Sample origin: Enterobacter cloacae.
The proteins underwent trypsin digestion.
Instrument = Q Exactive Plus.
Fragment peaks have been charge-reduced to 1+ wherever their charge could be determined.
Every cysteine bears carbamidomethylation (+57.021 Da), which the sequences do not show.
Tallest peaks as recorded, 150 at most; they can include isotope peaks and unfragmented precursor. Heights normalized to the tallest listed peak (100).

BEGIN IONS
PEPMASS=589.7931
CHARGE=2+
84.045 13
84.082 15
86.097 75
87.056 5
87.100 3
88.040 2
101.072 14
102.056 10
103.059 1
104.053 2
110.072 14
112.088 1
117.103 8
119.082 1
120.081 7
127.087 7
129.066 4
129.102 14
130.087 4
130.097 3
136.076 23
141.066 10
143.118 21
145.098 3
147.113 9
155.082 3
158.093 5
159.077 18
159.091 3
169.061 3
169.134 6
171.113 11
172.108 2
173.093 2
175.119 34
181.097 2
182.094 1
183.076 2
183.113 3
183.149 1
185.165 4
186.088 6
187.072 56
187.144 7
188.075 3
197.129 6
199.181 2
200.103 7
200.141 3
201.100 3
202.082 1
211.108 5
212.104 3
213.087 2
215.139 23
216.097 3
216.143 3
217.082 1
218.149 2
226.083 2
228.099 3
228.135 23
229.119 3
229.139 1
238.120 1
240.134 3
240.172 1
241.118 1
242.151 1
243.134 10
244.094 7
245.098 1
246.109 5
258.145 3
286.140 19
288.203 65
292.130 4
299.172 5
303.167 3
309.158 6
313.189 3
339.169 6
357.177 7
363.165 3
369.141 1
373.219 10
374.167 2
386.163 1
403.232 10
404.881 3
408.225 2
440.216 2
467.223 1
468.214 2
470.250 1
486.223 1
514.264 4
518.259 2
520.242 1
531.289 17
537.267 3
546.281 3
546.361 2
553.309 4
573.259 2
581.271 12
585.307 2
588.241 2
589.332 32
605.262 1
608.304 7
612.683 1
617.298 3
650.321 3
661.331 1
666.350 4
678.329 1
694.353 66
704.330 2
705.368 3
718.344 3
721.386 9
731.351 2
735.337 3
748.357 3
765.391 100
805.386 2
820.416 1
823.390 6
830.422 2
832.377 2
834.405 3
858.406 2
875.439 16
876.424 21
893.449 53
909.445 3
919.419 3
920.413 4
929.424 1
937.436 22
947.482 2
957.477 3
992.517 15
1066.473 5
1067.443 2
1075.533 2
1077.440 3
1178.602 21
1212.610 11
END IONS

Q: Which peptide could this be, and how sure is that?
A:
1. GEVQAYQDIR (99%)

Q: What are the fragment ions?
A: 84.045: imm. E-H2O; 86.097: imm. L/I; 87.100: imm. L/I isotope; 88.040: imm. D; 101.072: imm. Q; 102.056: imm. E; 103.059: imm. E isotope; 112.088: imm. R-NH3; 136.076: imm. Y; 158.093: y1-NH3; 159.077: a2; 169.061: b2-H2O; 172.108: internal-QA-CO; 175.119: y1; 187.072: b2; 188.075: b2 isotope; 200.103: internal-QA; 200.141: internal-VQ-CO; 211.108: internal-EV-H2O; 216.097: internal-QD-CO; 228.135: internal-VQ; 229.119: internal-EV; 229.139: internal-VQ isotope; 244.094: internal-QD; 245.098: internal-QD isotope; 258.145: a3; 286.140: b3; 288.203: y2; 292.130: internal-YQ; 299.172: internal-VQA; 339.169: y5-NH3++; 357.177: internal-EVQ; 363.165: internal-QAY; 403.232: y3; 467.223: b5-H2O; 468.214: b5-NH3; 514.264: y4-NH3; 520.242: internal-YQDI; 531.289: y4; 694.353: y5; 748.357: y6-NH3; 765.391: y6; 875.439: y7-H2O; 876.424: y7-NH3; 893.449: y7; 992.517: y8

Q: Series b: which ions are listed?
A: b2 and b3.

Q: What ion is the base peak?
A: m/z 765.391 = y6; the last 6 residues (AYQDIR), charge 1+.

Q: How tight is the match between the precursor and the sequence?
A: By calculation the m/z is 589.7937, which means an error of -0.9 ppm.

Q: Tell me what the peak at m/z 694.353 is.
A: For m/z 694.353, the assignment is y5: the last 5 residues (YQDIR), charge 1+.